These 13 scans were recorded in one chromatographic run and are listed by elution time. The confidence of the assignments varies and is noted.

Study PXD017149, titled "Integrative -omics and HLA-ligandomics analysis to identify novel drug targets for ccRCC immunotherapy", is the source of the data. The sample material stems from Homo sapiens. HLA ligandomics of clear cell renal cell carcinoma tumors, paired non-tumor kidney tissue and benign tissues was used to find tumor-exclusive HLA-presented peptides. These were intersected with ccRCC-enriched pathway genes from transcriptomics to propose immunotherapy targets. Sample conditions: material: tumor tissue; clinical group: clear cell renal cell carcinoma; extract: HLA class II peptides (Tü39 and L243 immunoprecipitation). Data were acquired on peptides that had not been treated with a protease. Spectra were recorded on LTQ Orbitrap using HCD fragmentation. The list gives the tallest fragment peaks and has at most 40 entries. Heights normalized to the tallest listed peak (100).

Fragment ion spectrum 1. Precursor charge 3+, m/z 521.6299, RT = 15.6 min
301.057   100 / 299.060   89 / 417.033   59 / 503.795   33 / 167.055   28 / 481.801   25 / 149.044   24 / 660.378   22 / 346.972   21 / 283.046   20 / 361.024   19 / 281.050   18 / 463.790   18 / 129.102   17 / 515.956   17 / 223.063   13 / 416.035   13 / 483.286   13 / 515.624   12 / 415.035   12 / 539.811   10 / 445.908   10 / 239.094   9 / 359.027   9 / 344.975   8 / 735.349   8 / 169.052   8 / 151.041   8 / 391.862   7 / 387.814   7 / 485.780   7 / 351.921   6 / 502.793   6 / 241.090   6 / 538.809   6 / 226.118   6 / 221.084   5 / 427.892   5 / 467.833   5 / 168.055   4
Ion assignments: y6 at 735.349, y11 2+ at 660.378, y12 3+ +K at 483.286, y1-H2O at 129.102, b2-H2O at 226.118, precursor-H2O 3+ at 515.624, precursor-NH3 3+ at 515.956
Possible peptides: {"DKSKLKKTETQEK": "60%"}

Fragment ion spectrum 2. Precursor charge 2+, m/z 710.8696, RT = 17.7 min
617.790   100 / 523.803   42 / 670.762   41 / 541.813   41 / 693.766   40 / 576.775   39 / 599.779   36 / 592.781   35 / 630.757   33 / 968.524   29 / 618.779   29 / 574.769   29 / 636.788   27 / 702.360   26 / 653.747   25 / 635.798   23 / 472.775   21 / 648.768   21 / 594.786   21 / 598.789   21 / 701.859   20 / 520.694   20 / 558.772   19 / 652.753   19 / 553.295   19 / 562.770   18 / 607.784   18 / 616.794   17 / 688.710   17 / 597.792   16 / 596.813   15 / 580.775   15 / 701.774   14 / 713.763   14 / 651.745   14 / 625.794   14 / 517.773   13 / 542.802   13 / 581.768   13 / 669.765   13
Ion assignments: y10 at 968.524, y11 2+ +H at 553.295, y12 2+ +S at 596.813, precursor-H2O 2+ at 701.859, precursor-NH3 2+ at 702.360
Possible peptides: {"DLSHGSAQVKGHGK": "60%"}

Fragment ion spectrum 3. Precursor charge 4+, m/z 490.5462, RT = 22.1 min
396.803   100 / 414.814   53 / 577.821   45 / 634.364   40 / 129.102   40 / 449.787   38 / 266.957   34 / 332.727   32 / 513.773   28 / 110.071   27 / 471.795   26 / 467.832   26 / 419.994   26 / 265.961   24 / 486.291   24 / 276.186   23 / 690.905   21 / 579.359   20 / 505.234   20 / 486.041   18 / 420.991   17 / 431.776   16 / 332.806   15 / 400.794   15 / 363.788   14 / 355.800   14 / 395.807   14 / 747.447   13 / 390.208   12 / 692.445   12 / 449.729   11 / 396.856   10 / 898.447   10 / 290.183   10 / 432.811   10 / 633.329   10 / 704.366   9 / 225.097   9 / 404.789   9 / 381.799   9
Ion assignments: y3 +SQR at 390.208, y4 +D at 505.234, y5 +K at 633.329, y6 +A at 704.366, y8 +GH at 898.447, y8 2+ at 449.729, y9 2+ +K at 513.773, y10 2+ +K at 577.821, y11 2+ +I at 634.364, y12 2+ +I at 690.905, y13 2+ +I at 747.447, b2 +HS at 225.097, b5 +KII at 579.359, b5 2+ at 290.183, b6 +I at 692.445, precursor-H2O 4+ at 486.041, precursor-NH3 4+ at 486.291, immonium H at 110.071
Possible peptides: {"HSKIIIIKKGHAKDSQR": "99%"}
Calculated mass: 1958.1538 Da; Cleavages seen: 11 of 16; Residues whose order the peaks leave open: H1-S2, K3-I4, G10-H11, S15-R17

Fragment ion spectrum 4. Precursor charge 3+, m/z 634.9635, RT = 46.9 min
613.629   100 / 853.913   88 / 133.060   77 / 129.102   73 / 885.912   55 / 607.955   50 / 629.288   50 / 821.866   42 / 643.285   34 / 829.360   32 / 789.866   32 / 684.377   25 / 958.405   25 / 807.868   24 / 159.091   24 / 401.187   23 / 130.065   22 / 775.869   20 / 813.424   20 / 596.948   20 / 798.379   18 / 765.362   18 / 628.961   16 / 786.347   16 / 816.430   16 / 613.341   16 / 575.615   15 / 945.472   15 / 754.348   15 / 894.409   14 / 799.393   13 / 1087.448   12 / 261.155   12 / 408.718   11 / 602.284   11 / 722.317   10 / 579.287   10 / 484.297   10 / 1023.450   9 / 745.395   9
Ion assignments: y1 +N at 133.060, y2 +K at 261.155, y6 at 745.395, y7 +A at 816.430, y7 2+ at 408.718, y8 +E at 945.472, b5 at 643.285, b6 +W at 829.360, b7 +E at 958.405, b8 +E at 1087.448, b11 2+ +AER at 722.317, b12 2+ +Q at 786.347, b13 2+ +A at 821.866, b14 2+ +K at 885.912, b5-CH4SO at 579.287, b6-CH4SO at 765.362, b7-CH4SO at 894.409, b8-CH4SO at 1023.450, precursor-CH4SO 3+ at 613.629, precursor-H2O 3+ at 628.961, precursor-NH3 3+ at 629.288, int RQAK at 484.297, immonium W at 159.091
Possible peptides: {"(-17.03)-QVM(+15.99)REWEEAERQAKN": "99%"}
Calculated mass: 1901.8690 Da; Cleavages seen: 9 of 14; Residues whose order the peaks leave open: Q1-E5, E10-R11

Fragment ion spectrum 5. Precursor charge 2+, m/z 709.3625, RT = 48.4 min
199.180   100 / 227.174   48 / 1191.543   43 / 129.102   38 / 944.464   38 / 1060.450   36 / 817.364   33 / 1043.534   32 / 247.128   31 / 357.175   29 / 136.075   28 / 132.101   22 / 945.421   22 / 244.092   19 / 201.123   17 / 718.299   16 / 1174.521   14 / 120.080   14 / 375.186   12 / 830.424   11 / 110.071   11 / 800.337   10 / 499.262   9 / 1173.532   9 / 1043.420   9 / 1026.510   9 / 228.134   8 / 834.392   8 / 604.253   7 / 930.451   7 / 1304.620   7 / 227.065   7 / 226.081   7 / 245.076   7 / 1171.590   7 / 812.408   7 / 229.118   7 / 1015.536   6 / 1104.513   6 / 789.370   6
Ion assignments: y1 +L at 132.101, y2 +D at 247.128, y3 +Q at 375.186, y10 at 1104.513, y11 +S at 1191.543, y12 +L at 1304.620, b2 +IL at 227.174, b8 at 830.424, b9 +N at 944.464, b10 +V at 1043.534, b11 +Q at 1171.590, y2-H2O at 229.118, y3-H2O at 357.175, y11-H2O at 1173.532, y11-NH3 at 1174.521, b8-H2O at 812.408, b10-NH3 at 1026.510, a2 at 199.180, a10 at 1015.536, int LS at 201.123, int EN-H2O at 226.081, int VQ at 228.134, int EN at 244.092
Possible peptides: {"ILSGDKSENVQDL": "99%"}
Calculated mass: 1416.7096 Da; Cleavages seen: 8 of 12; Residues whose order the peaks leave open: G4-E8

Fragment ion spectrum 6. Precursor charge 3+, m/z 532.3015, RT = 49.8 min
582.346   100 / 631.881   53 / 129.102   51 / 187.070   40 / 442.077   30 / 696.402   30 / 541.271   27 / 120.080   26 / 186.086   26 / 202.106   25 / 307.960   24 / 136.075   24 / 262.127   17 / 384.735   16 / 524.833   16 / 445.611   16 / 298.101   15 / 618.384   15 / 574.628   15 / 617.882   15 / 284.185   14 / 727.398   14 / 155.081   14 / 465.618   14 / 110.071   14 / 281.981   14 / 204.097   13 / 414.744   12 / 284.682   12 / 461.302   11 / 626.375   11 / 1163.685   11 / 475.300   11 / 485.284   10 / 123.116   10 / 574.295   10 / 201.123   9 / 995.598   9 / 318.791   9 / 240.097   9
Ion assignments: y2 +QG at 204.097, b2 +GP at 155.081, b9 2+ at 475.300, b10 2+ +V at 524.833, b11 +D at 1163.685, b11 2+ at 582.346, b12 2+ +V at 631.881, b13 2+ +E at 696.402, y2-H2O at 186.086, y2-NH3 at 187.070
Possible peptides: {"GPLKIRGQVVDVEQG": "90%"}
Calculated mass: 1593.8839 Da; Cleavages seen: 6 of 14; Residues whose order the peaks leave open: G1-P2, L3-V9, Q14-G15

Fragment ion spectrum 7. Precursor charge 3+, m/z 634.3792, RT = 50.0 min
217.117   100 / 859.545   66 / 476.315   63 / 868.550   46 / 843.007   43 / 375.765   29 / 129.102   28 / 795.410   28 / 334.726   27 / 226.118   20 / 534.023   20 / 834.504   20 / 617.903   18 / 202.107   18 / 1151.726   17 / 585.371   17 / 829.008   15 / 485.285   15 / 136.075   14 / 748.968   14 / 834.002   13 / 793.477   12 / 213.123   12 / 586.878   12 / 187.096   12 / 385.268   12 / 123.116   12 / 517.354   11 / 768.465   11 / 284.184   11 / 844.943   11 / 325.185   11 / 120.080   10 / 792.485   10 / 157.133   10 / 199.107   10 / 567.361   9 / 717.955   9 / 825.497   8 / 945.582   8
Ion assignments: y2 +PT at 217.117, b8 at 945.582, b10 2+ +KV at 586.878, b13 2+ +PQV at 748.968, b14 2+ +S at 792.485, b15 2+ +T at 843.007, y2-H2O at 199.107, b15-H2O 2+ at 834.002, a2 at 157.133, int VPQ at 325.185, immonium Y at 136.075, b15-H2O 2+ isotope at 834.504
Possible peptides: {"ALLVRYTKKVPQVSTPT": "90%"}
Calculated mass: 1900.1146 Da; Cleavages seen: 5 of 16; Residues whose order the peaks leave open: A1-K8, K9-V10, P11-V13, P16-T17

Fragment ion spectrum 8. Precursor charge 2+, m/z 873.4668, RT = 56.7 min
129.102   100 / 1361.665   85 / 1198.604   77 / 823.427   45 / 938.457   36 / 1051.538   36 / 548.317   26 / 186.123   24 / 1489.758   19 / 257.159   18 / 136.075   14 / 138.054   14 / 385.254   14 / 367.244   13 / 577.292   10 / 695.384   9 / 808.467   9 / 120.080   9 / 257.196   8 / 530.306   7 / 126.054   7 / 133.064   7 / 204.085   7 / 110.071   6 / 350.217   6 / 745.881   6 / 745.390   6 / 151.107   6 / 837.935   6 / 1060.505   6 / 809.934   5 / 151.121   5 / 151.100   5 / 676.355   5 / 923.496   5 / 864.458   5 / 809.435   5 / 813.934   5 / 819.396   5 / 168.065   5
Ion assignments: y5 at 577.292, y6 +V at 676.355, y7 +F at 823.427, y8 +D at 938.457, y9 +I at 1051.538, y10 +F at 1198.604, y11 +Y at 1361.665, y12 +K at 1489.758, y12 2+ at 745.390, y13 2+ +K at 809.435, y14 2+ +G at 837.935, b3 +AGK at 257.159, b4 +K at 385.254, b5 +Y at 548.317, b6 +F at 695.384, b7 +I at 808.467, b8 +D at 923.496, b14 2+ at 813.934, b4-H2O at 367.244, b5-H2O at 530.306, precursor-H2O 2+ at 864.458, int GK at 186.123, int KK at 257.196, immonium F at 120.080, immonium Y at 136.075, y13 2+ isotope at 809.934
Possible peptides: {"AGKKYFIDFVARETT": "99%"}
Calculated mass: 1744.9148 Da; Cleavages seen: 11 of 14; Residues whose order the peaks leave open: A11-T14

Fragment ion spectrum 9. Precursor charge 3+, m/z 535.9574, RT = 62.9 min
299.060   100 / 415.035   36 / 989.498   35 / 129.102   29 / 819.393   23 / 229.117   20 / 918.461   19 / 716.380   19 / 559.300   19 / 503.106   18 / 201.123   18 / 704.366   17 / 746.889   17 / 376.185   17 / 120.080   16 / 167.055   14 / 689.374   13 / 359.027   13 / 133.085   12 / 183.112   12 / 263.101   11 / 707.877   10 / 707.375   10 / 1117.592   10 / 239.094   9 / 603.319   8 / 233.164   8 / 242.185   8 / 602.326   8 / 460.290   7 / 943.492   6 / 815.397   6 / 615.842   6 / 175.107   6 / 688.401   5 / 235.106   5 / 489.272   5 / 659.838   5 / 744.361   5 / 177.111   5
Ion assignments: y2 +VG at 175.107, y6 at 603.319, y7 +T at 704.366, y8 +D at 819.393, y9 +V at 918.461, y10 +A at 989.498, y12 2+ +LK at 615.842, y13 2+ +F at 689.374, y14 2+ +D at 746.889, b2 +LD at 229.117, b3 +F at 376.185, b4 +L at 489.272, b6 +KA at 688.401, b10 at 1117.592, b10 2+ at 559.300, b13 2+ +RAS at 716.380, b13-H2O 2+ at 707.375, a2 at 201.123, int DF-CO at 235.106, int LK at 242.185, int DF at 263.101, int FLKA at 460.290, immonium F at 120.080, b13-H2O 2+ isotope at 707.877
Possible peptides: {"LDFLKAVDTNRASVG": "99%"}
Calculated mass: 1604.8522 Da; Cleavages seen: 11 of 14; Residues whose order the peaks leave open: R11-S13, V14-G15

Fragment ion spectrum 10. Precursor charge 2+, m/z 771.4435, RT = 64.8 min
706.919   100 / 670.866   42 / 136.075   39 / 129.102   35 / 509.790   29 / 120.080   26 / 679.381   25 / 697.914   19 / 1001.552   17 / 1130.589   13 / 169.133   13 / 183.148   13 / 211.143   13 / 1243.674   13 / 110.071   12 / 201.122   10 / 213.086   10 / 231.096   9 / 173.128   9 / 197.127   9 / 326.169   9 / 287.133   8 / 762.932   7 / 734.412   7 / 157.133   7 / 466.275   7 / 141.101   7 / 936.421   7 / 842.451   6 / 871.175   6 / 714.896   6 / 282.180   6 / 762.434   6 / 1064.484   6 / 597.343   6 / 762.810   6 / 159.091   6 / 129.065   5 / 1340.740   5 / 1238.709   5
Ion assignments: y6 at 734.412, y9 2+ +GAR at 509.790, y12 2+ +PLE at 679.381, y13 2+ +A at 714.896, b3 +LAP at 282.180, b12 at 1238.709, b13 2+ +R at 697.914, y2-NH3 at 287.133, y9-NH3 at 1001.552, y10-NH3 at 1130.589, y11-NH3 at 1243.674, y12-NH3 at 1340.740, y12-NH3 2+ at 670.866, a2 at 157.133, precursor-H2O 2+ at 762.434, precursor-NH3 2+ at 762.932, int GA at 129.065, int PL-CO at 183.148, int PL at 211.143, immonium F at 120.080
Possible peptides: {"LAPLEGARFALVRE": "99%"}
Calculated mass: 1540.8726 Da; Cleavages seen: 7 of 13; Residues whose order the peaks leave open: L4-E5, G6-R8, F9-V12

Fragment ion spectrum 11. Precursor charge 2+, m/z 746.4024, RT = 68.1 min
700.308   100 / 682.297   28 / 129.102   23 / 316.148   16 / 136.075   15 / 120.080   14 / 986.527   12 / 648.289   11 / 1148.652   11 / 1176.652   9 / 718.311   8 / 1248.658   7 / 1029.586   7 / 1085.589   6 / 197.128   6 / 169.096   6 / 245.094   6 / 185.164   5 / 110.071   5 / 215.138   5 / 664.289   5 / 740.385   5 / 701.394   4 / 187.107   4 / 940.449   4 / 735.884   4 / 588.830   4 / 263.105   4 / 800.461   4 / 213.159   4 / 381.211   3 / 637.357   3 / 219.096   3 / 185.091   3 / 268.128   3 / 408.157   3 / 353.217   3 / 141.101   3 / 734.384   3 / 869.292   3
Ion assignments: y2 +AE at 219.096, y3 +P at 316.148, b9 at 1029.586, b10 +F at 1176.652, b10 2+ at 588.830, b11 2+ +P at 637.357, b2-NH3 at 169.096, a10 at 1148.652, immonium F at 120.080
Possible peptides: {"KGAFRIEINFPAE": "90%"}
Calculated mass: 1490.7882 Da; Cleavages seen: 3 of 12; Residues whose order the peaks leave open: K1-N9, A12-E13

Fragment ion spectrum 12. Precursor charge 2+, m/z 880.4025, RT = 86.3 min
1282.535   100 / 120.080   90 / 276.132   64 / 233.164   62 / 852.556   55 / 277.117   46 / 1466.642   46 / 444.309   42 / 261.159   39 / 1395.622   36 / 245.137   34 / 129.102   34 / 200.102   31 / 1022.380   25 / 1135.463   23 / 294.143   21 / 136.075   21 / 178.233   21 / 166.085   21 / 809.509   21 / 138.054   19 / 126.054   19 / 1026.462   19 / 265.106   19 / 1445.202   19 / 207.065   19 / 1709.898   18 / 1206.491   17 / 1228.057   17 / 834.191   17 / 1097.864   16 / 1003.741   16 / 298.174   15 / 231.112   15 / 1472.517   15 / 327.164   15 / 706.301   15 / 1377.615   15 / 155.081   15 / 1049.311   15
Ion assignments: y1 +F at 166.085, y2 +Q at 294.143, b2 +FL at 261.159, b10 at 1282.535, b11 +L at 1395.622, b12 +A at 1466.642, y2-H2O at 276.132, y2-NH3 at 277.117, b11-H2O at 1377.615, a2 at 233.164, int AQ at 200.102, immonium F at 120.080, immonium Y at 136.075
Possible peptides: {"FLEQYFHDSDLAQF": "90%"}
Calculated mass: 1758.7890 Da; Cleavages seen: 5 of 13; Residues whose order the peaks leave open: F1-L2, E3-D10

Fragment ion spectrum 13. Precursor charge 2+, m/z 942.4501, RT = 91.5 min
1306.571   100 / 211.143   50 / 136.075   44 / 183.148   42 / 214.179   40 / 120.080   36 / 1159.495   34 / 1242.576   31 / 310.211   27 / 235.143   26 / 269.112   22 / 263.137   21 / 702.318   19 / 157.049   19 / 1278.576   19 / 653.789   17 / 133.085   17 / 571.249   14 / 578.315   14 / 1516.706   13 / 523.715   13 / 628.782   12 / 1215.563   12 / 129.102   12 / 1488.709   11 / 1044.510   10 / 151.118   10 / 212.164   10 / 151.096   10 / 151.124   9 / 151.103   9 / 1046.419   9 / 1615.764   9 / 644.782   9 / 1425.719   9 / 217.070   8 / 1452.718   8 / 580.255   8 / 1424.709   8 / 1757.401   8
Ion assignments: y2 +YS at 269.112, y5 +PIV at 578.315, b8 at 1046.419, b8 2+ at 523.715, b9 +L at 1159.495, b9 2+ at 580.255, b10 +F at 1306.571, b10 2+ at 653.789, b11 2+ +P at 702.318, b12 +I at 1516.706, b13 +V at 1615.764, b9-H2O 2+ at 571.249, b10-CH4SO at 1242.576, b10-H2O 2+ at 644.782, a10 at 1278.576, a12 at 1488.709, int PI-CO at 183.148, int PI at 211.143, int VY-CO at 235.143, int VY at 263.137, int PIV at 310.211, immonium F at 120.080, immonium Y at 136.075
Possible peptides: {"M(+15.99)DSEFRYTLFPIVYS": "90%"}
Calculated mass: 1882.8811 Da; Cleavages seen: 6 of 14; Residues whose order the peaks leave open: M1-T8, Y14-S15